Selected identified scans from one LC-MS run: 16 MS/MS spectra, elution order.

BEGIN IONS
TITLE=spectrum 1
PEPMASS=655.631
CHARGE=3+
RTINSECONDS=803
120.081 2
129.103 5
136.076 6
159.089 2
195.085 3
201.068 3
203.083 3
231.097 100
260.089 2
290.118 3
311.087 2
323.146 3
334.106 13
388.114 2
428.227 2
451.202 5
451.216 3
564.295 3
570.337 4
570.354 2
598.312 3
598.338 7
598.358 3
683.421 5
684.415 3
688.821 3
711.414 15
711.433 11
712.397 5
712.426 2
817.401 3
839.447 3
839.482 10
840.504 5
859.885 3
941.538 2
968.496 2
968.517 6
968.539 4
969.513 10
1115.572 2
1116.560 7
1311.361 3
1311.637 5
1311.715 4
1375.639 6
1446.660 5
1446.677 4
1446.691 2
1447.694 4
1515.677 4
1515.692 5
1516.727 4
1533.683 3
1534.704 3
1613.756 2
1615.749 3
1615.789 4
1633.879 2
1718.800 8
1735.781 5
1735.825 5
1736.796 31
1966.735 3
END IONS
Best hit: SPSRGLIQEM[Oxidation]SGDASVCPD
Estimated probability: 0.90
Alternatives: nothing close
Backbone bonds with an ion: 8 of 18
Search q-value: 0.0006
Protein match: Semaphorin-4D (SEMA4D, Q92854)
Position in protein: 537-555
Peak annotations: y(2) at 231.097; y(3) at 334.106; b(4) at 428.227; b(6) at 598.338; b(7) at 711.414; b(8) at 839.482; b(9) at 968.517; b(10) at 1115.572; b(15)-NH3 at 1515.677; b(16)-H2O at 1613.756; a(6) at 570.337; a(7) at 683.421; internal CP at 201.068; internal SGD at 260.089; internal SVC at 290.118

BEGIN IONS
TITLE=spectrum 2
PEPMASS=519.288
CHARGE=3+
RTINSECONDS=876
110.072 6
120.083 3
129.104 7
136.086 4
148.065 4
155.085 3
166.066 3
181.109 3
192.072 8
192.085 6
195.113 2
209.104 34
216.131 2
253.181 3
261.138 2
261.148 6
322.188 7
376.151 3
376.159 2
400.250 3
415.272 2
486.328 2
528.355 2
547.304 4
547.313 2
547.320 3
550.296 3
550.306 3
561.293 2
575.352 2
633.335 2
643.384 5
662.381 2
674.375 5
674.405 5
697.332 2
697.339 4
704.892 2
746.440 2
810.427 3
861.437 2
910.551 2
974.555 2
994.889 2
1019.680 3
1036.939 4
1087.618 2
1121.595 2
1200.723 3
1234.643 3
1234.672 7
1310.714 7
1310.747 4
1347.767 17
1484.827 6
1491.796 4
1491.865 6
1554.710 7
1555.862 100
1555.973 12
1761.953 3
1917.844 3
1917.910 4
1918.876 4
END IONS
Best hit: AHIIDM[Oxidation]LAKASKIE
Estimated probability: 0.99
Alternatives: nothing close
Backbone bonds with an ion: 10 of 13
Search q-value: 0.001
Protein match: CMP-N-acetylneuraminate-beta-galactosamide-alpha-2,3-sialyltransferase 2 (ST3GAL2, Q16842)
Position in protein: 332-345
Peak annotations: y(2) at 261.148; y(5) at 547.313; y(7) at 746.440; y(10) at 1121.595; y(10)(2+) at 561.293; y(11) at 1234.672; y(12) at 1347.767; y(12)(2+) at 674.375; y(13) at 1484.827; b(2) at 209.104; b(3) at 322.188; b(5) at 550.296; b(6) at 697.332; b(7) at 810.427; b(13)(2+) at 704.892; b(6)-CH4SO at 633.335; a(2) at 181.109; precursor at 1555.862; imm. H at 110.072

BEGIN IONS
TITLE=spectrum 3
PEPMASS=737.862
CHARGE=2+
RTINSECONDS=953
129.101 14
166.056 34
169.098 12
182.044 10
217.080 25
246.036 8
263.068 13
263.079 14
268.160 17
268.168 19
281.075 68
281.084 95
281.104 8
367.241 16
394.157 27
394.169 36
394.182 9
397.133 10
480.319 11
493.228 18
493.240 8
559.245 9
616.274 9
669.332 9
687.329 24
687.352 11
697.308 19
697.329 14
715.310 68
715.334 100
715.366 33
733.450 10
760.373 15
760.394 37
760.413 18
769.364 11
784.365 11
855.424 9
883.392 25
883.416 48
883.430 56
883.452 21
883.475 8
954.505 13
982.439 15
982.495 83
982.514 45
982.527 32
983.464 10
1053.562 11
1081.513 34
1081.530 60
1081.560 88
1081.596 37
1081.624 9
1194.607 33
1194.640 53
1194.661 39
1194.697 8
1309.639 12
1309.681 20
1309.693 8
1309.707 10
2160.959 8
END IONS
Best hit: KGDEEGVPAVVIDM[Oxidation]
Estimated probability: 0.99
Alternatives: nothing close
Backbone bonds with an ion: 8 of 13
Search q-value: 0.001
Protein match: Plastin-2 (LCP1, P13796)
Position in protein: 309-322
Peak annotations: y(1) at 166.056; y(2) at 281.084; y(3) at 394.169; y(4) at 493.228; y(7) at 760.394; b(5) at 559.245; b(6) at 616.274; b(7) at 715.334; b(9) at 883.416; b(10) at 982.495; b(11) at 1081.560; b(12) at 1194.640; b(13) at 1309.681; y(2)-H2O at 263.068; b(2)-NH3 at 169.098; b(7)-H2O at 697.308; a(10) at 954.505; internal VPA at 268.168; internal VPAV at 367.241

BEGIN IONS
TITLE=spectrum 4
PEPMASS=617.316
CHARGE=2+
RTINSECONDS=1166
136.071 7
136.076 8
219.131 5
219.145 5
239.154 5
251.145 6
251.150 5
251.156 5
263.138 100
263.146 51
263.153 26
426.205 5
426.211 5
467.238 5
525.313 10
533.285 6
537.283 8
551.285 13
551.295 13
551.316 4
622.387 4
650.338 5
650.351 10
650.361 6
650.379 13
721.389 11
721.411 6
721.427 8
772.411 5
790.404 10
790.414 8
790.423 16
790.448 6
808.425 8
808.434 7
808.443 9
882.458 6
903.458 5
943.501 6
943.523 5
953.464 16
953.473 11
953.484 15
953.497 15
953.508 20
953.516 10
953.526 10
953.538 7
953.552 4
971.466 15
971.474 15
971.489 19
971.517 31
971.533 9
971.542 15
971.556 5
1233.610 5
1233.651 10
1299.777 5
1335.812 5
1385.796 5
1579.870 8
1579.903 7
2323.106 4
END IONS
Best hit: LHGGSVVASYPF
Estimated probability: 0.99
Alternatives: nothing close
Backbone bonds with an ion: 6 of 11
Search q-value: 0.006
Protein match: Carboxypeptidase D (CPD, O75976)
Position in protein: 256-267
Peak annotations: y(2) at 263.138; y(3) at 426.205; b(2) at 251.150; b(6) at 551.295; b(7) at 650.361; b(8) at 721.389; b(9) at 808.434; b(10) at 971.489; b(6)-H2O at 533.285; b(9)-H2O at 790.423; b(10)-H2O at 953.484; a(10) at 943.501; imm. Y at 136.076

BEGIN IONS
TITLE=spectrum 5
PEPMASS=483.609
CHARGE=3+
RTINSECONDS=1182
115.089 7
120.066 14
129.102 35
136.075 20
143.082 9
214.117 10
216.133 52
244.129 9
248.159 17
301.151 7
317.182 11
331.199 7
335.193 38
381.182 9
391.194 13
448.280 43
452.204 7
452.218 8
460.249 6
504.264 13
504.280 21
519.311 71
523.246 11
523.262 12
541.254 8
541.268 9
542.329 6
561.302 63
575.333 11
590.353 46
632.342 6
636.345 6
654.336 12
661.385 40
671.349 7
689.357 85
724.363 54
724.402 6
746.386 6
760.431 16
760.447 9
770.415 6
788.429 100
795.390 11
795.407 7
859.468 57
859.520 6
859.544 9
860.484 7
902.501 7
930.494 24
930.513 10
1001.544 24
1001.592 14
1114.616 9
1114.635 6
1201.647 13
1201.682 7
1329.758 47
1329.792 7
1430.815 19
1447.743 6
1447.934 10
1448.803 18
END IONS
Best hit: KDFLAGGVAAAISKT
Estimated probability: 0.99
Alternatives: nothing close
Backbone bonds with an ion: 12 of 14
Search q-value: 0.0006
Protein match: ADP/ATP translocase 2 (SLC25A5, P05141)
Position in protein: 10-24
Peak annotations: y(1) at 120.066; y(2) at 248.159; y(3) at 335.193; y(4) at 448.280; y(5) at 519.311; y(6) at 590.353; y(7) at 661.385; y(7)(2+) at 331.199; y(8) at 760.447; b(2) at 244.129; b(3) at 391.194; b(4) at 504.280; b(6) at 632.342; b(7) at 689.357; b(8) at 788.429; b(9) at 859.468; b(10) at 930.513; b(11) at 1001.544; b(12) at 1114.635; b(13) at 1201.647; b(14) at 1329.758; y(3)-H2O at 317.182; b(7)-H2O at 671.349; b(8)-H2O at 770.415; a(2) at 216.133; a(8) at 760.431; precursor at 1448.803; internal AA at 143.082; internal GGV at 214.117

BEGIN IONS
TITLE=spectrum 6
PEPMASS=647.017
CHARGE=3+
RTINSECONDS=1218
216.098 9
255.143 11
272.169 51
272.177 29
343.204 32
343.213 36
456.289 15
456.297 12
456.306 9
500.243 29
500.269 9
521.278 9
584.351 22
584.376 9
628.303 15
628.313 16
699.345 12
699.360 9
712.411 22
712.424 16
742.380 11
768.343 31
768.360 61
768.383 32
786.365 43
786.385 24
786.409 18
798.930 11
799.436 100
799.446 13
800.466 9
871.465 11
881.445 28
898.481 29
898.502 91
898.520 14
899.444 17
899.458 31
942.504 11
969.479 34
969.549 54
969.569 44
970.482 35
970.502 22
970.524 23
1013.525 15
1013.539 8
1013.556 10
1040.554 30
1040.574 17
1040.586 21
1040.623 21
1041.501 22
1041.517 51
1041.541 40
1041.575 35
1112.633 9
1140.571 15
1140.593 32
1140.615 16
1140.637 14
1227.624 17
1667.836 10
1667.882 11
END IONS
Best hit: RDLDQASLAAVSQQLAPR
Estimated probability: 0.99
Alternatives: nothing close
Backbone bonds with an ion: 13 of 17
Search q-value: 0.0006
Protein match: Talin-1 (TLN1, Q9Y490)
Position in protein: 1673-1690
Peak annotations: y(2) at 272.169; y(3) at 343.213; y(4) at 456.289; y(5) at 584.351; y(6) at 712.411; y(7) at 799.446; y(8) at 898.502; y(9) at 969.549; y(10) at 1040.586; b(4) at 500.243; b(5) at 628.303; b(6) at 699.345; b(7) at 786.365; b(8) at 899.458; b(9) at 970.502; b(10) at 1041.541; b(10)(2+) at 521.278; b(11) at 1140.593; b(12) at 1227.624; b(14)(2+) at 742.380; b(15)(2+) at 798.930; b(16) at 1667.882; y(2)-NH3 at 255.143; b(7)-H2O at 768.360; b(8)-H2O at 881.445; a(8) at 871.465; a(9) at 942.504; a(10) at 1013.539; internal SQ at 216.098

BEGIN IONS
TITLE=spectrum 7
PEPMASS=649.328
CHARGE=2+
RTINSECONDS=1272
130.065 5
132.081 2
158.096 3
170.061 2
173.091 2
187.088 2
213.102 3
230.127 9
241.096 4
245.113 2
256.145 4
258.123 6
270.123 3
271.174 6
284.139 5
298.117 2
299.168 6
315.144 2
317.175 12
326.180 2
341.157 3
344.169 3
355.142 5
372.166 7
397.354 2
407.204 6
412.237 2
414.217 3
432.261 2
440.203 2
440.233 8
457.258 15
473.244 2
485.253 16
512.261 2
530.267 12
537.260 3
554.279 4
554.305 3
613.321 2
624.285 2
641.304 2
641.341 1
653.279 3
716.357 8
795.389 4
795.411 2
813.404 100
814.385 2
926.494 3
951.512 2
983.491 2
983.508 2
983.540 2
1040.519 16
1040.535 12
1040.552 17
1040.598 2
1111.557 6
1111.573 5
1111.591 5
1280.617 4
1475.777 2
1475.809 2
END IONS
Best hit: WAGGLPWGGRSPG
Estimated probability: 0.99
Alternatives: nothing close
Backbone bonds with an ion: 9 of 12
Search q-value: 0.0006
Protein match: Interleukin-21 receptor (IL21R, Q9HBE5)
Position in protein: 459-471
Peak annotations: y(2) at 173.091; y(5) at 473.244; y(6) at 530.267; y(7) at 716.357; y(8) at 813.404; y(8)(2+) at 407.204; y(9) at 926.494; y(10) at 983.508; y(11) at 1040.535; y(12) at 1111.557; b(2) at 258.123; b(3) at 315.144; b(4) at 372.166; b(5) at 485.253; y(6)-H2O at 512.261; y(8)-H2O at 795.389; b(11)-H2O(2+) at 554.279; a(2) at 230.127; a(4) at 344.169; a(5) at 457.258; internal PW-CO at 256.145; internal PW at 284.139

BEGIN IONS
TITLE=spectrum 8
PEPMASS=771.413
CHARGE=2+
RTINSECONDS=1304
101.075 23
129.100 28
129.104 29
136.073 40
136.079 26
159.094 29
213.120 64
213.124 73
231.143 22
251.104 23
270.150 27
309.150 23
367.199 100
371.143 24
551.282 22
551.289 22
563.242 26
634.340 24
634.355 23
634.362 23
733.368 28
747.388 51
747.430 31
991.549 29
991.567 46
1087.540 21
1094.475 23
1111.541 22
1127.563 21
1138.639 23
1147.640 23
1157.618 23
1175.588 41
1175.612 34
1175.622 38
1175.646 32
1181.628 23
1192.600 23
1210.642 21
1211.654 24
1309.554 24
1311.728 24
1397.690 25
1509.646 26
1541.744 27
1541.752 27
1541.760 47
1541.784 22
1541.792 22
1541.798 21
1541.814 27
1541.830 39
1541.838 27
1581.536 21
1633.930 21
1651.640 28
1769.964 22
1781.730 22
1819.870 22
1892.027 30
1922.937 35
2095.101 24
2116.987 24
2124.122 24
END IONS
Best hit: LPAHSGALPFPSPGPP
Estimated probability: 0.90
Alternatives: nothing close
Backbone bonds with an ion: 5 of 15
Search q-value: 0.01
Protein match: Tyrosine-protein phosphatase non-receptor type 23 (PTPN23, Q9H3S7)
Position in protein: 1027-1042
Peak annotations: y(2) at 213.124; y(3) at 270.150; y(4) at 367.199; y(6) at 551.282; b(7) at 634.340; b(10) at 991.549; b(12) at 1175.622; b(12)-H2O at 1157.618; precursor at 1541.814

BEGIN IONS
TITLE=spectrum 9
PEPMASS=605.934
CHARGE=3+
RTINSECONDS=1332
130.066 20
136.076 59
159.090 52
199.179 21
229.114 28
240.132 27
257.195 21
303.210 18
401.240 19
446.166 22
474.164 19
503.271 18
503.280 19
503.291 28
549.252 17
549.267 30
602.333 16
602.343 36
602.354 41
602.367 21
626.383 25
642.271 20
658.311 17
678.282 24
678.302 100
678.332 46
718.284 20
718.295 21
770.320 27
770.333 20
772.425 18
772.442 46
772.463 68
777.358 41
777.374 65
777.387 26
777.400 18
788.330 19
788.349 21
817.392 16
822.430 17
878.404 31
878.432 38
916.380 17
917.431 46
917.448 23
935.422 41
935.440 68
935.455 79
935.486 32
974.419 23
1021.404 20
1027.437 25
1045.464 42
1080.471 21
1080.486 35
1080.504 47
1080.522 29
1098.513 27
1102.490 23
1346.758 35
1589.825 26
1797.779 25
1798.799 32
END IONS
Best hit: IDDGWMYGTVERTGDT
Estimated probability: 0.90
Alternatives: nothing close
Backbone bonds with an ion: 7 of 15
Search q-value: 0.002
Protein match: LIM and SH3 domain protein 1 (LASP1, Q14847)
Position in protein: 235-250
Peak annotations: y(5) at 549.267; y(6) at 678.302; y(7) at 777.374; y(8) at 878.432; y(9) at 935.440; y(10) at 1098.513; b(2) at 229.114; b(6) at 718.284; y(9)-H2O at 917.431; y(10)-H2O at 1080.504; b(9)-H2O at 1021.404; internal DDGW at 474.164; imm. Y at 136.076; imm. W at 159.090
Apparently also in the isolation window: EDMQRQWAGLVEKVQ (3+, m/z 606.31): y(4) at 503.280; y(5) at 602.354; b(6) at 788.330; b(7) at 974.419

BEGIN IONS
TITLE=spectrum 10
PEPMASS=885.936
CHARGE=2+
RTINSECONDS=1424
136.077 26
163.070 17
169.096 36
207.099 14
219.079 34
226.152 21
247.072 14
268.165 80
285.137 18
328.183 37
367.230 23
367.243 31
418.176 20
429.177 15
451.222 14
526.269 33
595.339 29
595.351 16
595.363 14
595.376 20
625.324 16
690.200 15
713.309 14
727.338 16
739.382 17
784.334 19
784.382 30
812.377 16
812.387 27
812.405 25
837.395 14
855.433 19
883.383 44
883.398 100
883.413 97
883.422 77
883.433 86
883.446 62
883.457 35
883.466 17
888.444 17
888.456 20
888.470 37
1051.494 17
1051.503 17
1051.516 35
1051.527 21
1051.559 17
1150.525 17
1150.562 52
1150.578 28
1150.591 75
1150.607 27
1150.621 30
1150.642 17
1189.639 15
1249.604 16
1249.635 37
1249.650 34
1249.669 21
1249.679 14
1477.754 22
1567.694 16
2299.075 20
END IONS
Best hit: APKGDEEGVPAVVIDMSG
Estimated probability: 0.99
Alternatives: nothing close
Backbone bonds with an ion: 9 of 17
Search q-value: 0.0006
Protein match: Plastin-2 (LCP1, P13796)
Position in protein: 307-324
Peak annotations: y(2) at 163.070; y(9) at 888.444; b(2) at 169.096; b(7) at 727.338; b(8) at 784.334; b(9) at 883.413; b(11) at 1051.503; b(12) at 1150.578; b(13) at 1249.635; b(13)(2+) at 625.324; b(15) at 1477.754; b(15)(2+) at 739.382; b(5)-H2O at 451.222

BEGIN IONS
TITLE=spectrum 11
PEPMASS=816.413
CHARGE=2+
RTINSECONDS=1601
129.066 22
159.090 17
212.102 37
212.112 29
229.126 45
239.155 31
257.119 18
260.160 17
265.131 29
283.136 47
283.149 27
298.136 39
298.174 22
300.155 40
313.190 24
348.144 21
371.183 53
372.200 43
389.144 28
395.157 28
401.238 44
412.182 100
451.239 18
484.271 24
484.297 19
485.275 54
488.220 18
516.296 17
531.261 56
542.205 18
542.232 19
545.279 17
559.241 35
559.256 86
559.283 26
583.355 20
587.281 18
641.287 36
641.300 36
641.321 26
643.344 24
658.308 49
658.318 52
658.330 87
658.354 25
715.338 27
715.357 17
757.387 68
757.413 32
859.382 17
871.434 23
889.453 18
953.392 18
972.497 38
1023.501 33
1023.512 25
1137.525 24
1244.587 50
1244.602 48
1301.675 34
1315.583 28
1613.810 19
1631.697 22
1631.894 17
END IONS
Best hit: NPAEFVVNTSNAGAGAL
Estimated probability: 0.90
Alternatives: nothing close
Backbone bonds with an ion: 9 of 16
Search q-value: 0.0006
Protein match: Filamin-A (FLNA, P21333)
Position in protein: 2446-2462
Peak annotations: y(3) at 260.160; b(2) at 212.102; b(3) at 283.136; b(4) at 412.182; b(5) at 559.256; b(6) at 658.318; b(7) at 757.387; b(8) at 871.434; b(12) at 1244.587; b(3)-H2O at 265.131; b(4)-NH3 at 395.157; b(6)-NH3 at 641.287; internal PAEFVV at 643.344

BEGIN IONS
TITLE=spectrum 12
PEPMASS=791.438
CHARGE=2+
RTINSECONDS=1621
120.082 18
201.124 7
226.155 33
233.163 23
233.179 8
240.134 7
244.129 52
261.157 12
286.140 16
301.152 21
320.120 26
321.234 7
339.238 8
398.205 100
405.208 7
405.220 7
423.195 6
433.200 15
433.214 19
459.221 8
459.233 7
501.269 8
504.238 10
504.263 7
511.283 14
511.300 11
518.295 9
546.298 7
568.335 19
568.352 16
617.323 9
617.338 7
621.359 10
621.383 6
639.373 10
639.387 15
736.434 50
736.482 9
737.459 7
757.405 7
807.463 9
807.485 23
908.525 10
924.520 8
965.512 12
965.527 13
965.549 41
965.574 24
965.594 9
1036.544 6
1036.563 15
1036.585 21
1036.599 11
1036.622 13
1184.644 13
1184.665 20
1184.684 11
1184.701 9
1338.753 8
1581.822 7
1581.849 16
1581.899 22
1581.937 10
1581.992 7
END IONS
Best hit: LFGDLAGTAPKLPGPQ
Estimated probability: 0.99
Alternatives: nothing close
Backbone bonds with an ion: 12 of 15
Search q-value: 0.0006
Protein match: Epididymis-specific alpha-mannosidase (MAN2B2, Q9Y2E5)
Position in protein: 849-864
Peak annotations: y(2) at 244.129; y(3) at 301.152; y(4) at 398.205; y(5) at 511.283; y(6) at 639.387; y(7) at 736.434; y(8) at 807.463; y(9) at 908.525; y(10) at 965.549; y(11) at 1036.585; b(2) at 261.157; b(4) at 433.214; b(5) at 546.298; b(6) at 617.323; b(12) at 1184.665; b(14) at 1338.753; a(2) at 233.163; internal PK at 226.155; internal GDL at 286.140; internal PKL at 339.238; imm. F at 120.082

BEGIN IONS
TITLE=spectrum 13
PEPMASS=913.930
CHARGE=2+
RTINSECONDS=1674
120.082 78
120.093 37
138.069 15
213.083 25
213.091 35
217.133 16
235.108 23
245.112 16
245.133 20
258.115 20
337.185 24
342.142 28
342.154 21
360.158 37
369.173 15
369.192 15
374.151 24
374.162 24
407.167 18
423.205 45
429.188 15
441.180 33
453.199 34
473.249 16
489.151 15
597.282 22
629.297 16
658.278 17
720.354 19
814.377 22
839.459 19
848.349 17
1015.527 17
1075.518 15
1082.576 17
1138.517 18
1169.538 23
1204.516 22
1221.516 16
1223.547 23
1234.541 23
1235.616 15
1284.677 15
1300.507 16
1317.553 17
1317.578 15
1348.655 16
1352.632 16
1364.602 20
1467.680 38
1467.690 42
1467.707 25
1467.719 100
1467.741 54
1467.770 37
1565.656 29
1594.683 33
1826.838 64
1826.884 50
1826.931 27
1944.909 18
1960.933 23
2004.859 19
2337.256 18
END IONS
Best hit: DPFPNSSTAAKSFEDLT
Estimated probability: 0.90
Alternatives: nothing close
Backbone bonds with an ion: 4 of 16
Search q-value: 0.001
Protein match: Disintegrin and metalloproteinase domain-containing protein 17 (ADAM17, P78536)
Position in protein: 780-796
Peak annotations: y(11) at 1169.538; y(14) at 1467.690; b(2) at 213.083; b(3) at 360.158; b(6) at 658.278; b(15) at 1594.683; y(13)-H2O at 1352.632; b(3)-H2O at 342.142; precursor at 1826.838; imm. F at 120.082

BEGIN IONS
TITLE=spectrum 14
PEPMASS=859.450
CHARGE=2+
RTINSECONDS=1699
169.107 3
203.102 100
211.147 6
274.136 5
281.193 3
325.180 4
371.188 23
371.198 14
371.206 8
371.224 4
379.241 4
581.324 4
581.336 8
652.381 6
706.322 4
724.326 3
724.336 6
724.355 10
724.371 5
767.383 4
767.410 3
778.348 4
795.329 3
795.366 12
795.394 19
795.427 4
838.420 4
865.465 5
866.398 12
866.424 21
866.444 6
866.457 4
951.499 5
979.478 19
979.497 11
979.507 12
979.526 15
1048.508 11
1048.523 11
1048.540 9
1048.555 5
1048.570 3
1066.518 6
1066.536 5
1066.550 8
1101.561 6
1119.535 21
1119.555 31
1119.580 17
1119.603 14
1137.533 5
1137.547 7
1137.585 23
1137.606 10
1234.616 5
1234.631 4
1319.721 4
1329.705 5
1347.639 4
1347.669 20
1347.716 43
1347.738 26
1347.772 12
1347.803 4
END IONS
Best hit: NPLFDHAALSAPLPAPS
Estimated probability: 0.99
Alternatives: nothing close
Backbone bonds with an ion: 10 of 16
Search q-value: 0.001
Protein match: Neural proliferation differentiation and control protein 1 (NPDC1, Q9NQX5)
Position in protein: 303-319
Peak annotations: y(2) at 203.102; y(3) at 274.136; y(4) at 371.188; y(6) at 581.324; b(6) at 724.336; b(7) at 795.366; b(8) at 866.424; b(9) at 979.497; b(10) at 1066.536; b(11) at 1137.585; b(12) at 1234.616; b(13) at 1347.716; b(6)-H2O at 706.322; b(7)-NH3 at 778.348; b(10)-H2O at 1048.523; b(11)-H2O at 1119.555; b(13)-H2O at 1329.705; a(7) at 767.383; a(8) at 838.420; a(9) at 951.499

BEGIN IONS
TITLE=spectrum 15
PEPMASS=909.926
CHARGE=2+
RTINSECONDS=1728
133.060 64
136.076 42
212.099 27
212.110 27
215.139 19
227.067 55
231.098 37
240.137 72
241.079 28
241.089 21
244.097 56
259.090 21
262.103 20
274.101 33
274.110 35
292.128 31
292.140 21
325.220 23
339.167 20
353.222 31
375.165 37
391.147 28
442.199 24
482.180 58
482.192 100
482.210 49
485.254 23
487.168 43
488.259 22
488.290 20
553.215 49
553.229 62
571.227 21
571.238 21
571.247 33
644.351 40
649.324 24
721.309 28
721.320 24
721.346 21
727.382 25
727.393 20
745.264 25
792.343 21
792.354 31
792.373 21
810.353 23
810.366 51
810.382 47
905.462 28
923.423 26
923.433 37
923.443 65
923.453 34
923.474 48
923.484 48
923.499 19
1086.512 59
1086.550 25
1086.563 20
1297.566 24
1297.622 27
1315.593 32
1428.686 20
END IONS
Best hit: EPSADAPAALYQTIEEN
Estimated probability: 0.99
Alternatives: nothing close
Backbone bonds with an ion: 8 of 16
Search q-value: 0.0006
Protein match: Integral membrane protein 2B (ITM2B, Q9Y287)
Position in protein: 102-118
Peak annotations: y(1) at 133.060; y(2) at 262.103; y(3) at 391.147; b(6) at 571.238; b(9) at 810.366; b(10) at 923.443; b(11) at 1086.512; b(13) at 1315.593; b(14) at 1428.686; y(2)-H2O at 244.097; b(5)-H2O at 482.192; b(6)-H2O at 553.229; b(8)-H2O at 721.320; b(9)-H2O at 792.354; b(13)-H2O at 1297.622; internal SAD at 274.101; imm. Y at 136.076

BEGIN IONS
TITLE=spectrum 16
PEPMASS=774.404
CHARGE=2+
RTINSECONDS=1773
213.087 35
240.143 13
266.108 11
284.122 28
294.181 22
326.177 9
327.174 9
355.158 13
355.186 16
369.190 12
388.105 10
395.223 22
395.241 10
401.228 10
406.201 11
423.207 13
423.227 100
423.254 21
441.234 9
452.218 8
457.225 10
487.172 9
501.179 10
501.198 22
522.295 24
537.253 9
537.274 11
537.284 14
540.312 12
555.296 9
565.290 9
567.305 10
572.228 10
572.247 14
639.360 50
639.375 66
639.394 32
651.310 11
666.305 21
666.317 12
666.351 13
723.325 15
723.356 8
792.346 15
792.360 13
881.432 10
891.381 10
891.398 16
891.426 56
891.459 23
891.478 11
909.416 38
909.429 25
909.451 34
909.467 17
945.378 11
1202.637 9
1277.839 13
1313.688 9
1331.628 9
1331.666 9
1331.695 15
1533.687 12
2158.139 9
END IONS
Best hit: DPAAPDVGSVPPVEVV
Estimated probability: 0.99
Alternatives: nothing close
Backbone bonds with an ion: 8 of 15
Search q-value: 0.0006
Protein match: Proline-rich transmembrane protein 3 (PRRT3, Q5FWE3)
Position in protein: 246-261
Peak annotations: y(6) at 639.375; b(2) at 213.087; b(3) at 284.122; b(4) at 355.158; b(5) at 452.218; b(7) at 666.305; b(8) at 723.325; b(10) at 909.429; b(14) at 1331.666; b(9)-H2O at 792.346; b(10)-H2O at 891.426; a(10) at 881.432; internal VPP at 294.181; internal PPVEV at 522.295

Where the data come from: Sample origin: Homo sapiens. The sample: run type: fraction series; strain: IHW09090; material: HLA-homozygous B lymphoblastoid cells; medium: RPMI with 15% fetal bovine serum and sodium pyruvate; extract: HLA-DQ-bound peptides (SPVL3 antibody affinity eluate); fraction: RP-HPLC fraction 22. Digestion enzyme: none used. The mass spectrometer was TripleTOF 5600.